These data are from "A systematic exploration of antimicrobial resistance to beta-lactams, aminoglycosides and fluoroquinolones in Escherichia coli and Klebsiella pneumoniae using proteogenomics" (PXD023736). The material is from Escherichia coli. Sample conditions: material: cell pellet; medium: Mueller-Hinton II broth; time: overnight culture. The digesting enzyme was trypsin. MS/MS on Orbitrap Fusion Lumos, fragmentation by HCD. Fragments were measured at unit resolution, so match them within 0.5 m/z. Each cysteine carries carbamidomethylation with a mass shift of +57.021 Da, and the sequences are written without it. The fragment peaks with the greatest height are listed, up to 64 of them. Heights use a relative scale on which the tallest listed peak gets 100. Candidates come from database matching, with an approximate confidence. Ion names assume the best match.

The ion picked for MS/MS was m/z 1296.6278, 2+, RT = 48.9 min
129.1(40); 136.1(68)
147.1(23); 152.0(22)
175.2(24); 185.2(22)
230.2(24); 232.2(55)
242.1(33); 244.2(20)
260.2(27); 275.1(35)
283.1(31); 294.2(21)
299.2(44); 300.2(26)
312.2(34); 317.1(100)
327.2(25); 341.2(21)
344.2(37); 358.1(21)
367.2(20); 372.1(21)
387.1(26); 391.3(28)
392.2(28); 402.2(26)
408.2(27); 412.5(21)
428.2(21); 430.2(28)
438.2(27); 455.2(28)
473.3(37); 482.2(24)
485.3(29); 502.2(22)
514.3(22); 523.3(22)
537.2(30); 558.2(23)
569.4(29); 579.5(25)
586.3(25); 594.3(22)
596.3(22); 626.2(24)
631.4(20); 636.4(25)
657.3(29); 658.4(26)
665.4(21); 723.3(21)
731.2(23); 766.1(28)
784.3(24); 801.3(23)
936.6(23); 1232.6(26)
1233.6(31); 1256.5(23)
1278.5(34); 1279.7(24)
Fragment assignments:
mz,ion
317.1,b3
232.2,a2
129.1,y1-H2O
1278.5,b11
242.1,b2-H2O
537.2,y4
430.2,b4
260.2,b2
408.2,y3
402.2,a4
784.3,b7-NH3
1279.7,b11 isotope
558.2,b5
801.3,b7
147.1,y1
936.6,b16^2+
294.2,y2
Candidate: CVGIQNEQLVHHDIIDAIENM[+15.9949]K, almost certain, 99%
Chemical formula: C109H178N32O37S2
Monoisotopic mass: 2591.2472 Da
Precursor mass error: -2.4 ppm
Intensity explained: 31%
Cleavages seen: 11 of 21
Measured neutral mass: 2591.241 Da
Order not shown by the fragments: C1-V2, N6-E7, Q8-H11, H12-D16, A17-I18